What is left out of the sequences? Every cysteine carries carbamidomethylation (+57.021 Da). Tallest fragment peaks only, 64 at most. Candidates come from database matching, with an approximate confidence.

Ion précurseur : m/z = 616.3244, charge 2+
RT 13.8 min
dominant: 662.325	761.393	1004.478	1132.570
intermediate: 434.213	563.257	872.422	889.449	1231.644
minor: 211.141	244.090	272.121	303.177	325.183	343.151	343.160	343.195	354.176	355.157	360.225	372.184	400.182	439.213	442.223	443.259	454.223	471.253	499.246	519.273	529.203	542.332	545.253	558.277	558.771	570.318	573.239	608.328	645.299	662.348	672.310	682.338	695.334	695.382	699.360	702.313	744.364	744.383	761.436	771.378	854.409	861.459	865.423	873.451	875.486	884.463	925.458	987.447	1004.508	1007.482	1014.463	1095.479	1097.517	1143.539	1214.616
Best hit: VKDQVVEMQR (very high, 99%)
Theoretical neutral mass: 1230.6391 Da | Precursor mass error: -3.9 ppm | Cleavages seen: 8 of 9 | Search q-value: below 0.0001
Labelled peaks: 1004.478 [y8] | 662.325 [y5] | 1132.570 [y9] | 761.393 [y6] | 889.449 [y7] | 1231.644 [prec] | 563.257 [y4] | 872.422 [y7-NH3] | 434.213 [y3] | 987.447 [y8-NH3] | 471.253 [b4] | 343.195 [b3] | 570.318 [b5] | 244.090 [internal DQ] | 443.259 [a4] | 558.277 [y9-NH3²⁺] | 343.160 [internal DQV] | 645.299 [y5-NH3] | 454.223 [b4-NH3] | 372.184 [internal KDQ] | 303.177 [y2] | 211.141 [b2-NH3] | 744.364 [y6-NH3] | 325.183 [b3-H2O]

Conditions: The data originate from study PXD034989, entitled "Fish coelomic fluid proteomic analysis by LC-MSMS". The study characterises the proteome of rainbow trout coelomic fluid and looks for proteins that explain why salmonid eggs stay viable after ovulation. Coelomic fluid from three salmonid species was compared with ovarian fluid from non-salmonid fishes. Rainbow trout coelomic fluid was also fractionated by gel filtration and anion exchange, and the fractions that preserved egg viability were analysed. Protease for the digest: trypsin. MS used: timsTOF Pro.